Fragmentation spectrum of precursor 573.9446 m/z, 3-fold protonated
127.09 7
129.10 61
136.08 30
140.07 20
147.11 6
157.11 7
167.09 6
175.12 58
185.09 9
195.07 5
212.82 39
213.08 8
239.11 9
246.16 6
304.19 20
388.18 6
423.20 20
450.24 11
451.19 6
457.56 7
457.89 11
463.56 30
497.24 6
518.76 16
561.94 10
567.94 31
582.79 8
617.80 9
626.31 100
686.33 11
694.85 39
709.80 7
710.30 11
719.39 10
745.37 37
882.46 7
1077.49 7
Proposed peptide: ETTHSQHYELYRR - 99%
Formula: C74H110N24O24; Intensity explained: 64%; Protein match: Septin (DPMN_159526, A0A9D4IMX2); Location: 310-322; Organism: Dreissena polymorpha; Measured neutral mass: 1718.812 Da; Stretches of unproven order: E1-T2, Y8-E9, L10-R12
Matched peaks: 136.08 Imm-Y, 157.11 y1-H2O, 175.12 y1, 213.08 b2-H2O, 239.11 TH internal, 304.19 y4^2, 450.24 y6^2, 451.19 b4-H2O, 463.56 y10^3, 518.76 y7^2, 567.94 prec-H2O^3, 582.79 y8^2, 617.80 y9-NH3^2, 626.31 y9^2, 686.33 y10-NH3^2, 694.85 y10^2, 719.39 y5-NH3, 745.37 y11^2

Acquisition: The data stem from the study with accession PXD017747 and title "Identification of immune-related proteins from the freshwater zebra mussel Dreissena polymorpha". The sample derives from Dreissena polymorpha. The peptides result from digestion with trypsin. What were the spectra measured on? Q Exactive HF.